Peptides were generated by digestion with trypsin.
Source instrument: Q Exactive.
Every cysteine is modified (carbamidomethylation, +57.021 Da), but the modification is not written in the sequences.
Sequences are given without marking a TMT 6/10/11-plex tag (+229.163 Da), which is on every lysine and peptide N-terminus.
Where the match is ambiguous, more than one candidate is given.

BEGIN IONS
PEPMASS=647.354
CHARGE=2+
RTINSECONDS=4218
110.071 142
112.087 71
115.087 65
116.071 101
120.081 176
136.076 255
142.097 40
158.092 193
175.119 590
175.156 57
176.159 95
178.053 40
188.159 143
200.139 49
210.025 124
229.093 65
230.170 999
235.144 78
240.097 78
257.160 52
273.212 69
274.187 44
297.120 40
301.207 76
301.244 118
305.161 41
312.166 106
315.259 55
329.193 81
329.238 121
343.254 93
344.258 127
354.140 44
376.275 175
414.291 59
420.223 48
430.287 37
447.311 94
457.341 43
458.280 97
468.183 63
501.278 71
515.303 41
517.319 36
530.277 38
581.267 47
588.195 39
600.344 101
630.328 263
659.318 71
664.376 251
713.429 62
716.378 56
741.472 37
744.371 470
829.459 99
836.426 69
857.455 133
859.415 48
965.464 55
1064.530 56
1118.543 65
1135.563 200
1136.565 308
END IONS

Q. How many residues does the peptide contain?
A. 9 residues long.

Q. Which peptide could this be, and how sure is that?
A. VEGDNIYVR
Confidence: 0.99

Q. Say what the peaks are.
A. 230.170 = whole tag, 175.119 = y1, 744.371 = b5, 630.328 = b4, 136.076 = immonium Y, 664.376 = y5, 158.092 = y1-NH3, 857.455 = b6, 329.238 = b1, 301.244 = a1, 829.459 = a6, 458.280 = b2, 112.087 = immonium R-NH3, 836.426 = y7, 716.378 = a5, 965.464 = y8, 257.160 = y2-NH3, 420.223 = y3-NH3, 274.187 = y2, 515.303 = b3, 430.287 = a2

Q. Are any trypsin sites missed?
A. No missed sites.